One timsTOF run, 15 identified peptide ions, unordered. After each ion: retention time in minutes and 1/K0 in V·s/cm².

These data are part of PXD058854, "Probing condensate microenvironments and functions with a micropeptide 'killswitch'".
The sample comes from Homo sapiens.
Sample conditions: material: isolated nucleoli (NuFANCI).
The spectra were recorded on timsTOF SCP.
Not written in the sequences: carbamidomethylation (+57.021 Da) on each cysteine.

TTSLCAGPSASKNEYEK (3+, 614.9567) RT 16.0 min; 1/K0 = 0.833
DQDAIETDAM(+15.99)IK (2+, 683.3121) RT 23.3 min; 1/K0 = 0.966
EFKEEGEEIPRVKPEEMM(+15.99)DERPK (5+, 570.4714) RT 29.8 min; 1/K0 = 0.840
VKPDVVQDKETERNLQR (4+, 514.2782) RT 14.7 min; 1/K0 = 0.811
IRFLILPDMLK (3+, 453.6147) RT 53.1 min; 1/K0 = 0.773
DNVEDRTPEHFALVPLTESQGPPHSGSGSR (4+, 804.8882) RT 36.0 min; 1/K0 = 1.009
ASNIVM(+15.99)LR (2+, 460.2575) RT 23.0 min; 1/K0 = 0.801
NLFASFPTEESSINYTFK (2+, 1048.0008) RT 50.5 min; 1/K0 = 1.187
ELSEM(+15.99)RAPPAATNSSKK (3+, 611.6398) RT 11.8 min; 1/K0 = 0.887
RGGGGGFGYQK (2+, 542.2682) RT 12.3 min; 1/K0 = 0.852
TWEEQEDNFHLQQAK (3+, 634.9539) RT 28.4 min; 1/K0 = 0.881
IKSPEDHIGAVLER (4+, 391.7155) RT 26.1 min; 1/K0 = 0.754
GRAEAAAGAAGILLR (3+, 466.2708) RT 31.8 min; 1/K0 = 0.821
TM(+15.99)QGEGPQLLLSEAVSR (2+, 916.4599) RT 43.0 min; 1/K0 = 1.130
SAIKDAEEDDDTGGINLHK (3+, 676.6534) RT 20.6 min; 1/K0 = 0.925